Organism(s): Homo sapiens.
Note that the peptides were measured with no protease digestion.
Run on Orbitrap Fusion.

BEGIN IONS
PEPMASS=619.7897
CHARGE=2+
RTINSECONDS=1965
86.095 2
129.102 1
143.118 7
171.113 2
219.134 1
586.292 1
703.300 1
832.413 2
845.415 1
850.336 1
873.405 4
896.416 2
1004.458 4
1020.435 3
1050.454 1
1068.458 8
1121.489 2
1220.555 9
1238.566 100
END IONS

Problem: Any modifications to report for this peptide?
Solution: Yes, the peptide bears oxidation on M10.

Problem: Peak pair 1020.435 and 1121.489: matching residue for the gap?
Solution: A residue mass of 101.048, that of threonine (T), matches the observed gap of 101.054.

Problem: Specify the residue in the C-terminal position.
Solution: It is valine (V).

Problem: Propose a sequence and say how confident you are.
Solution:
1) GLGDSRTGEM[Oxidation]TV, probability 99%

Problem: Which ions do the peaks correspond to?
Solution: 86.095 immonium L/I | 143.118 a2 | 171.113 b2 | 219.134 y2 | 586.292 b6 | 832.413 y8-64 | 845.415 a9 | 873.405 b9 | 896.416 y8 | 1004.458 y10-64 | 1020.435 b10 | 1050.454 y10-18 | 1068.458 y10 | 1121.489 b11 | 1238.566 precursor